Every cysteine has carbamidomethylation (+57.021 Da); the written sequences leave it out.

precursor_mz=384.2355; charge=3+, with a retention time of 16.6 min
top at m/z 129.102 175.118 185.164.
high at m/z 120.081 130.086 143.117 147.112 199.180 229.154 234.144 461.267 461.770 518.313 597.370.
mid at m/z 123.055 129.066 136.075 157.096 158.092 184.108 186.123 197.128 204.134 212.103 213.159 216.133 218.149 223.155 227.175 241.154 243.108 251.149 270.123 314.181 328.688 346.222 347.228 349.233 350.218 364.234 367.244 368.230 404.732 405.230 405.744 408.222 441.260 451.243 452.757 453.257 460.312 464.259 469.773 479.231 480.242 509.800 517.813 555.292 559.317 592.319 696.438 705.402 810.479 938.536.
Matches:
1. LVGANVHLISK (confident)
Molecular formula: C52H91N15O14
Error: -2.0 ppm
Bond coverage: 9 of 10
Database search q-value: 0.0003
Measured neutral mass: 1149.685 Da
Peak assignments:
y1: 147.112
y2: 234.144
y3: 347.228
y4: 460.312
y5: 597.370
y6: 696.438
y7: 810.479
y7^2: 405.744
y8^2: 441.260
y9: 938.536
y9^2: 469.773
b2: 213.159
y1-H2O: 129.102
y1-NH3: 130.086
y2-H2O: 216.133
a2: 185.164
int(GAN): 243.108
int(VHL): 350.218
int(HLI): 364.234
int(NVHL): 464.259

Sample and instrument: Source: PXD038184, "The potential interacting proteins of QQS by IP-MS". The sample was prepared from Arabidopsis thaliana. The sample: material: anthers; time: flower stage 12-15; extract: immunoprecipitate. Enzyme: trypsin. Instrument and fragmentation method: LTQ, HCD.